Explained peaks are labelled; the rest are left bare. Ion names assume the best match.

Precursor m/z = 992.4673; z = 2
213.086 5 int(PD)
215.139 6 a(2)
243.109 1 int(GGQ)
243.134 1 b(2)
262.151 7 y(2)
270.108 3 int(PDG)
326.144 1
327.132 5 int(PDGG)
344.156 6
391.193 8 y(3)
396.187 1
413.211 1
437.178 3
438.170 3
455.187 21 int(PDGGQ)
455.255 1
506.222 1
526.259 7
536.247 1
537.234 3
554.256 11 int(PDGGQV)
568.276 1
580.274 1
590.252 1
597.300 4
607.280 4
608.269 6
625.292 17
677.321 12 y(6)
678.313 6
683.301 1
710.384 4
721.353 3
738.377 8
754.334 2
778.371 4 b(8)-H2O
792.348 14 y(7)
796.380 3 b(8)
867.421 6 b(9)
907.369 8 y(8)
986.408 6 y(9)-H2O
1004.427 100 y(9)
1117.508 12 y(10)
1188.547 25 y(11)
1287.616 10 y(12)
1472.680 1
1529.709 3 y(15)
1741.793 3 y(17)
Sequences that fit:
1. EIPDGGQVAIPN[+0.9840]DATNESR (confidence 0.90)
2. EIPDGGQVAIPNDATN[+0.9840]ESR (confidence 0.05)
PTMs: deamidation on N12
Molecular formula: C81H130N24O34
Calculated mass: 1982.9181 Da
Precursor mass error: +1.0 ppm
Explained intensity: 75%
Backbone bonds with an ion: 11 of 18
Protein's organism: Streptococcus mutans
Measured neutral mass: 1982.920 Da
Residues whose order the peaks leave open: E1-I2, P3-D4, G5-Q7, A14-N16, S18-R19

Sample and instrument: The sample under study is from Streptococcus mutans serotype C. Conditions of this sample: material: cytoplasmic membrane; medium: Terleckyj defined medium; genotype: sfp deletion. The sample was digested using trypsin. Instrument used: Q Exactive HF.